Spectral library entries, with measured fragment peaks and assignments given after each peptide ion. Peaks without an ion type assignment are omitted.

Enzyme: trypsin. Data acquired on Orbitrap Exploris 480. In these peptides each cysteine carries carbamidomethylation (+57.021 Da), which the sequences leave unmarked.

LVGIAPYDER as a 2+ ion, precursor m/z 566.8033
920.4460  1.000 = y8
679.3038  0.475 = y5
750.3407  0.452 = y6
185.1648  0.337 = a2
304.1616  0.227 = y2
270.1816  0.162 = b3
213.1599  0.124 = b2
1019.5131  0.078 = y9
863.4250  0.064 = y7
662.2777  0.048 = y5-NH3
175.1189  0.046 = y1
143.1177  0.046 = GI-CO internal
341.2185  0.032 = VGIA internal
733.3146  0.027 = y6-NH3
242.1499  0.025 = GIA internal
582.2514  0.024 = y4
171.1128  0.023 = GI internal
376.1498  0.022 = PYD internal
136.0756  0.017 = immonium Y
419.1877  0.012 = y3
505.1928  0.010 = PYDE internal
Probability: 99%

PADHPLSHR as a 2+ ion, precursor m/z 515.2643
609.3458  1.000 = y5
1029.5211  0.477 = parent
746.4048  0.337 = y6
932.4698  0.182 = y8
861.4312  0.162 = y7
393.1879  0.147 = a4
110.0712  0.138 = immonium H
421.1828  0.101 = b4
175.1189  0.095 = y1
284.1243  0.087 = b3
728.3970  0.061 = y6-H2O
225.0984  0.059 = SH internal
512.2938  0.059 = y4
592.3196  0.058 = y5-NH3
253.0934  0.057 = DH internal
141.1021  0.052 = a2
399.2097  0.048 = y3
324.1302  0.036 = ADH internal
169.0970  0.024 = b2
591.3358  0.022 = y5-H2O
855.4094  0.019 = b8
403.1723  0.017 = b4-H2O
382.1838  0.013 = y3-NH3
312.1783  0.012 = y2
827.4116  0.011 = a8
843.4250  0.011 = y7-H2O
235.1192  0.011 = HP internal
837.3992  0.010 = b8-H2O
Probability: 99%

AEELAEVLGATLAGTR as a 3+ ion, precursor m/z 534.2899
746.4152  1.000 = y8
404.2252  0.567 = y4
618.3567  0.395 = y6
517.3090  0.324 = y5
201.0871  0.318 = b2
173.0921  0.259 = a2
728.4063  0.243 = y8-H2O
859.4999  0.239 = y9
333.1883  0.233 = y3
643.2900  0.192 = b6
841.4902  0.190 = y9-H2O
689.3949  0.179 = y7
330.1296  0.169 = b3
742.3615  0.165 = b7
443.2135  0.114 = b4
514.2495  0.084 = b5
314.1717  0.080 = ELA internal
175.1190  0.076 = y1
215.1394  0.067 = TL internal
187.1443  0.066 = TL-CO internal
300.1554  0.056 = AEV internal
958.5675  0.054 = y10
425.2019  0.052 = b4-H2O
413.2402  0.050 = LAEV internal
940.5562  0.045 = y10-H2O
364.7067  0.035 = y8-H2O^2
171.1124  0.033 = LG internal
855.4471  0.032 = b8
185.1284  0.032 = LA internal
243.1343  0.029 = EL internal
724.3524  0.027 = b7-H2O
671.3830  0.027 = y7-H2O
387.1999  0.027 = y4-NH3
276.1674  0.026 = y2
714.3653  0.026 = a7
316.1620  0.026 = y3-NH3
625.2831  0.025 = b6-H2O
1087.6147  0.024 = y11
157.1339  0.023 = LA-CO internal
496.2386  0.023 = b5-H2O
354.1662  0.022 = EEL-H2O internal
912.4677  0.021 = b9
259.0934  0.021 = EE internal
372.1765  0.021 = EEL internal
296.1608  0.020 = ELA-H2O internal
1158.6506  0.019 = y12
197.1285  0.018 = TL-H2O internal
343.1987  0.018 = LGAT internal
1069.6073  0.016 = y11-H2O
415.2159  0.016 = a4
336.1958  0.016 = y7-H2O^2
Probability: 99%

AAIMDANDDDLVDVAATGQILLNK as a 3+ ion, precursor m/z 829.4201
957.5764  1.000 = y9
1028.6110  0.958 = y10
1032.3937  0.929 = b10
785.4885  0.826 = y7
886.5360  0.809 = y8
1224.6849  0.727 = y12-H2O
1359.5765  0.639 = b13
1242.7087  0.510 = y12
256.1662  0.463 = b3
487.3241  0.453 = y4
129.1027  0.415 = y1-H2O
374.2401  0.412 = y3
261.1564  0.406 = y2
1145.4777  0.371 = b11
147.1133  0.323 = y1
229.1183  0.279 = DL internal
215.1030  0.276 = VD internal
187.1078  0.272 = VD-CO internal
201.1236  0.230 = DL-CO internal
1244.5479  0.218 = b12
600.4081  0.210 = y5
1010.5944  0.207 = y10-H2O
130.0863  0.177 = y1-NH3
502.2319  0.162 = b5
143.1180  0.138 = VA-CO internal
228.1346  0.133 = LN internal
286.1407  0.125 = DVA internal
1015.3669  0.125 = b10-NH3
728.4692  0.122 = y6
171.1129  0.121 = VA internal
573.2735  0.119 = b6
187.0714  0.118 = DA internal
115.0866  0.107 = a2
159.0763  0.105 = TG internal
314.1714  0.100 = VDV internal
186.0859  0.099 = AN internal
387.2081  0.097 = b4
143.0815  0.096 = b2
328.1876  0.095 = DLV internal
227.1759  0.091 = IL internal
1127.6848  0.090 = y11
1323.7688  0.086 = y13-H2O
Probability: 99%